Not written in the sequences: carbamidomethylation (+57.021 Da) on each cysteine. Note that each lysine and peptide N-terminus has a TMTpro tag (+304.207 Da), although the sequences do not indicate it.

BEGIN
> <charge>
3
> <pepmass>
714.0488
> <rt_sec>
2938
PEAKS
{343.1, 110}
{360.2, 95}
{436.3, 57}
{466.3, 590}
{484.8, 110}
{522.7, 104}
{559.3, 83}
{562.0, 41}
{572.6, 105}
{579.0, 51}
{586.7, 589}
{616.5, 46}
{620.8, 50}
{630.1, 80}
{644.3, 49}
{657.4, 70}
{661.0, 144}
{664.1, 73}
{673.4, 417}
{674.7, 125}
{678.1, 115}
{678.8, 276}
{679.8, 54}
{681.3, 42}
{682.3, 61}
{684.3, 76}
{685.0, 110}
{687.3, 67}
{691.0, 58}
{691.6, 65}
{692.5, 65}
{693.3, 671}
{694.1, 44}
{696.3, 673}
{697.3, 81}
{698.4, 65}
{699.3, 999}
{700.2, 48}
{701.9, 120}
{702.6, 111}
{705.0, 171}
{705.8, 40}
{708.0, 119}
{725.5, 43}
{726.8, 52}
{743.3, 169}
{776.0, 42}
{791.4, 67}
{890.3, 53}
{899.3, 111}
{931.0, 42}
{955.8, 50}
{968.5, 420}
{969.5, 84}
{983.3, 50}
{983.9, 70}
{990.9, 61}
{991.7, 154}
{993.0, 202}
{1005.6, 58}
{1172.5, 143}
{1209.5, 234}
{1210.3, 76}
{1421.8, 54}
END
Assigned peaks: 343.1 y3 +APR, 559.3 y5 +SE, 630.1 y6 +A, 743.3 y7 +L, 436.3 y8++ +Q, 968.5 y9 +P, 484.8 y9++, 1209.5 y11 +LQ, 1421.8 y13 +PD, 776.0 y14++ +E, 360.2 b3++ +REE, 466.3 b5++ +PD, 522.7 b6++ +L, 1172.5 b7 +Q, 586.7 b7++, 699.3 b9++ +PQ, 791.4 b11++ +LA, 899.3 b13++ +SE, 708.0 precursor-H2O+++, 969.5 y9 13C
Best candidate: REEPDLQPQLASEAPR (secure, 99%)
Modified residues: only the fixed ones | Chemical formula: C85[13C]7H151N25[15N]2O31 | Precursor mass error: +0.0 ppm | Explained intensity: 46% | Precursor neutral mass: 2139.125 Da | Order not shown by the fragments: R1-E2, P4-D5, S12-E13, A14-R16

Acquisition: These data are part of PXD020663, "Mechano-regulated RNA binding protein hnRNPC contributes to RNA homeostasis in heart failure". The sample is from Homo sapiens. FASP tryptic digestion, TMTpro 16-plex or TMT 10-plex labelling, basic reversed-phase prefractionation into 10 concatenated fractions, nanoLC on C18 Orbitrap Fusion Lumos, data-dependent SPS-MS3 reporter quantitation. Proteins were subjected to digestion with trypsin. Fragmentation was carried out by CID, with Orbitrap Fusion Lumos as the instrument. Fragment masses are of low resolution, good to about 0.5 m/z.